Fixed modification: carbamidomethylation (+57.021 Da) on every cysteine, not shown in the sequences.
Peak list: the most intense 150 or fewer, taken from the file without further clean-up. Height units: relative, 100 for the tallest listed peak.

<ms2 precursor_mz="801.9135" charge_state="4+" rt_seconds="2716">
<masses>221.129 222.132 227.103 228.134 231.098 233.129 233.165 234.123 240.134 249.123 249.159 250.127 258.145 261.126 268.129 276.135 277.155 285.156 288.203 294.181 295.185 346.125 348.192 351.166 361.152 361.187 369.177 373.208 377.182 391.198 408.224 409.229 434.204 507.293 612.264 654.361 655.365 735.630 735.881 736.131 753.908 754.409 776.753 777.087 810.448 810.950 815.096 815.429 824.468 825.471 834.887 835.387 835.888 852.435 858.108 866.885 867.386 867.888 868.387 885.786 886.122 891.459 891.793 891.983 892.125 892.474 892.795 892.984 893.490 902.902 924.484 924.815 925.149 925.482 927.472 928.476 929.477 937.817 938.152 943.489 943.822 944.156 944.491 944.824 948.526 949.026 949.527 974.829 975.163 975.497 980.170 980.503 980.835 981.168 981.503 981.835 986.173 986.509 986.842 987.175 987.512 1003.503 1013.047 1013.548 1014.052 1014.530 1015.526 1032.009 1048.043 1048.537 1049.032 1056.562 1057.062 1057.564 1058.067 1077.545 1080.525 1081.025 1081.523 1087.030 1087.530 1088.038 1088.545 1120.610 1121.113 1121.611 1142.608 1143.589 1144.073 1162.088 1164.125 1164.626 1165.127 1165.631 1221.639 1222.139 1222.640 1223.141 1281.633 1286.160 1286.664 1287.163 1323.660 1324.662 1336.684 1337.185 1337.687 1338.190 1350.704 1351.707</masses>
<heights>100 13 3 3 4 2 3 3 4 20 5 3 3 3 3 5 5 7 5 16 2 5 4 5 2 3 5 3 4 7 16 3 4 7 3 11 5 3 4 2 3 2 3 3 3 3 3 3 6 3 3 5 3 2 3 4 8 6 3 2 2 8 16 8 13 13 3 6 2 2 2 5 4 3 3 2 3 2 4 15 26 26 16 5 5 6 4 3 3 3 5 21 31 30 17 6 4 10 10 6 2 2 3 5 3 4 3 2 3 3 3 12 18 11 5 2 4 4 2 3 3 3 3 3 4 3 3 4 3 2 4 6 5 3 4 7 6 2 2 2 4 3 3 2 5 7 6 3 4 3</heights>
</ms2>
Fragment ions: 294.181 is y2 | 408.224 is y3 | 507.293 is y4 | 654.361 is y5 | 824.468 is y7 | 1350.704 is y12 | 753.908 is y13 2+ | 810.448 is y14 2+ | 891.983 is y15 2+ | 948.526 is y16 2+ | 1013.047 is y17 2+ | 1056.562 is y18 2+ | 1120.610 is y19 2+ | 1164.125 is y20 2+ | 1221.639 is y21 2+ | 1286.160 is y22 2+ | 1336.684 is y23 2+ | 891.459 is y23 3+ | 924.484 is y24 3+ | 943.489 is y25 3+ | 986.173 is y26 3+ | 249.123 is b2 | 377.182 is b3 | 434.204 is b4 | 277.155 is y2-NH3 | 391.198 is y3-NH3 | 1048.043 is y18-NH3 2+ | 221.129 is a2 | 227.103 is PE internal | 231.098 is TE internal | 240.134 is GVT-H2O internal | 258.145 is GVT internal | 276.135 is FQ internal | 285.156 is QGV internal | 346.125 is TED internal | 361.187 is FVN internal | 222.132 is a2 13C | 250.127 is b2 13C | 295.185 is y2 13C | 409.229 is y3 13C | 655.365 is y5 13C | 754.409 is y13 2+ 13C | 810.950 is y14 2+ 13C | 825.471 is y7 13C | 891.793 is y23 3+ 13C | 892.125 is y23 3+ 13C2 | 924.815 is y24 3+ 13C | 925.149 is y24 3+ 13C2 | 925.482 is y24 3+ 13C3 | 943.822 is y25 3+ 13C | 944.156 is y25 3+ 13C2 | 944.491 is y25 3+ 13C3 | 949.026 is y16 2+ 13C | 949.527 is y16 2+ 13C2 | 986.509 is y26 3+ 13C | 986.842 is y26 3+ 13C2 | 987.175 is y26 3+ 13C3 | 1013.548 is y17 2+ 13C | 1014.052 is y17 2+ 13C2 | 1048.537 is y18-NH3 2+ 13C | 1049.032 is y18-NH3 2+ 13C2 | 1057.062 is y18 2+ 13C | 1057.564 is y18 2+ 13C2 | 1058.067 is y18 2+ 13C3 | 1121.113 is y19 2+ 13C | 1121.611 is y19 2+ 13C2 | 1164.626 is y20 2+ 13C | 1165.127 is y20 2+ 13C2 | 1165.631 is y20 2+ 13C3 | 1222.139 is y21 2+ 13C | 1222.640 is y21 2+ 13C2 | 1223.141 is y21 2+ 13C3 | 1286.664 is y22 2+ 13C | 1287.163 is y22 2+ 13C2 | 1337.185 is y23 2+ 13C | 1337.687 is y23 2+ 13C2 | 1338.190 is y23 2+ 13C3 | 1351.707 is y12 13C
Proposed peptide: TFQGVTEDSKSEIYLRPETAQGIFVNFK (99%)
PTMs: none; Molecular formula: C145H222N36O46; Calculated mass: 3203.6139 Da; Mass error: +3.4 ppm; Matched intensity: 65%; Bonds covered: 20 of 27; Taxon: Acetivibrio thermocellus

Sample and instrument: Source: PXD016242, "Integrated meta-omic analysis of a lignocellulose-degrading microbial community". Recorded for this sample: organism: SEM1b microbial consortium (Ruminiclostridium thermocellum, Coprothermobacter proteolyticus, Methanothermobacter thermautotrophicus and others); material: cells from culture; medium: spruce cellulose medium; time: 23 h. The proteins had been digested by trypsin. Run on Q Exactive, fragmented with HCD.